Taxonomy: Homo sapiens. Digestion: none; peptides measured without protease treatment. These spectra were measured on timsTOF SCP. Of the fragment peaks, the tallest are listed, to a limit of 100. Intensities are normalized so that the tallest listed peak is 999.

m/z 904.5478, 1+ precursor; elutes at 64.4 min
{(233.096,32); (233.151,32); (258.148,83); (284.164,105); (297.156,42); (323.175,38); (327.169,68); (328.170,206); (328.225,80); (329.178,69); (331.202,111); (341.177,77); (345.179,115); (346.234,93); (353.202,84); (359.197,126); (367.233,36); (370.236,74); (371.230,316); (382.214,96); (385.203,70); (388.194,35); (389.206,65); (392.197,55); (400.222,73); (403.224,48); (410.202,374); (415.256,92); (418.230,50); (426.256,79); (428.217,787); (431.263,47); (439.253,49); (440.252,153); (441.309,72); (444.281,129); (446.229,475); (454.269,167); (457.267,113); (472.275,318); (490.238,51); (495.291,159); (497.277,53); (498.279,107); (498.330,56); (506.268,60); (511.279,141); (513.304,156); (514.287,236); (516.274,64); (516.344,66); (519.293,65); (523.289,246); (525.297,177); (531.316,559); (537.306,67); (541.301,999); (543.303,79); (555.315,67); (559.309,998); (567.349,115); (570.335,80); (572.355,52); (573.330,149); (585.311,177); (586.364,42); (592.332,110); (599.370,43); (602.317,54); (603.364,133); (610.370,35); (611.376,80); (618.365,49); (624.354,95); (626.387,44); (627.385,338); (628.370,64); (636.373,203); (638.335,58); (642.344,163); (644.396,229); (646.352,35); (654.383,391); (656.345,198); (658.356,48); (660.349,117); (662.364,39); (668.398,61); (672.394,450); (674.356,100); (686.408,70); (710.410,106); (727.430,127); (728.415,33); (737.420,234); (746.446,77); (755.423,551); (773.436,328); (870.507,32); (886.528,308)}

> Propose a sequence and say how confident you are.
#1 SLTSGLLTI [firm, 99%]

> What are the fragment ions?
y2 233.151, int SGL 258.148, y3-H2O 328.225, y3 346.234, int LTSG 359.197, int SGLL 371.230, b4 389.206, a5 418.230, b5-H2O 428.217, y4-H2O 441.309, b5 446.229, y5-H2O 498.330, y5 516.344, a6 531.316, b6-H2O 541.301, b6 559.309, y6 603.364, a7 644.396, b7-H2O 654.383, b7 672.394, y7-H2O 686.408, b8-H2O 755.423, b8 773.436, precursor-H2O 886.528

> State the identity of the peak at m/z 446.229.
At m/z 446.229: b5, corresponding to the first 5 residues (SLTSG), charge 1+.

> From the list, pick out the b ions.
b4, b5, b6, b7 and b8.